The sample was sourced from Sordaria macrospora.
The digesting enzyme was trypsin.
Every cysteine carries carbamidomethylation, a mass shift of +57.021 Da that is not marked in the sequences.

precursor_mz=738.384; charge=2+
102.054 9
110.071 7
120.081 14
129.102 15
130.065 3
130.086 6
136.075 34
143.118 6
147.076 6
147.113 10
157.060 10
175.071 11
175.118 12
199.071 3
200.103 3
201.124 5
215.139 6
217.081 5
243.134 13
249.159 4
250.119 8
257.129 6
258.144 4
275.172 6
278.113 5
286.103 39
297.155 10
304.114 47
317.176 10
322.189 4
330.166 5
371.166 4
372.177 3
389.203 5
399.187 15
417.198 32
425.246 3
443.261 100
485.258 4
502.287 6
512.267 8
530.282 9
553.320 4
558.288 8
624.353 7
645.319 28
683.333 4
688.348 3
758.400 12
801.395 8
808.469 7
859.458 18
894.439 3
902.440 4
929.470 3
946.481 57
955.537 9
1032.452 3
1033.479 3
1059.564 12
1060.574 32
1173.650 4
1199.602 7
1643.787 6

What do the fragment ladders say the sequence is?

Since the precursor at m/z 738.384 has charge 2+, its neutral mass is 1474.753 Da.

Series: y; read from: C-terminus; start: water plus a proton (19.018):
y1 147.113: +128.095 = K
y2 275.172: +128.059 = Q
y4 443.261: +168.089 = maybe A + P; order not shown
y5 558.288: +115.027 = D
y6 645.319: +87.031 = S
y7 758.400: +113.081 = L/I
y8 859.458: +101.058 = T
y9 946.481: +87.023 = S
y10 1059.564: +113.083 = L/I
Remainder from the last y ion to MH+: 416.20 = a stretch that the mass alone does not identify

b-ion series, N-terminus onward, starting at 1.007 (a proton):
b2 175.071: +174.064 = tentatively S + S
b3 304.114: +129.043 = E
b4 417.198: +113.084 = L/I
b5 530.282: +113.084 = L/I

So far the sequence reads {174.064}ELLSTLSD{168.089}QK, with masses in place of the unread parts. L = Leu or Ile.

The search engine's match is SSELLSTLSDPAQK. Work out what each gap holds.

- SS: calculated 174.064, observed 174.064
- PA: calculated 168.090, observed 168.089
The whole peptide comes to 1474.752 Da, against 1474.753 measured.

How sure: confident, 99%
Peak labels: 443.261 is y4, 946.481 is y9, 304.114 is b3, 286.103 is b3-H2O, 417.198 is b4, 645.319 is y6, 859.458 is y8, 399.187 is b4-H2O, 129.102 is y1-H2O, 243.134 is int(EL), 1059.564 is y10, 758.400 is y7, 175.071 is b2, 297.155 is int(PAQ), 147.113 is y1, 157.060 is b2-H2O, 530.282 is b5, 102.054 is imm E, 558.288 is y5, 512.267 is b5-H2O, 130.086 is y1-NH3, 502.287 is a5, 215.139 is int(TL), 147.076 is a2, 275.172 is y2, 201.124 is int(LS), 389.203 is a4, 330.166 is int(SEL), 217.081 is int(SE), 258.144 is y2-NH3, 200.103 is int(AQ), 199.071 is int(SE-H2O)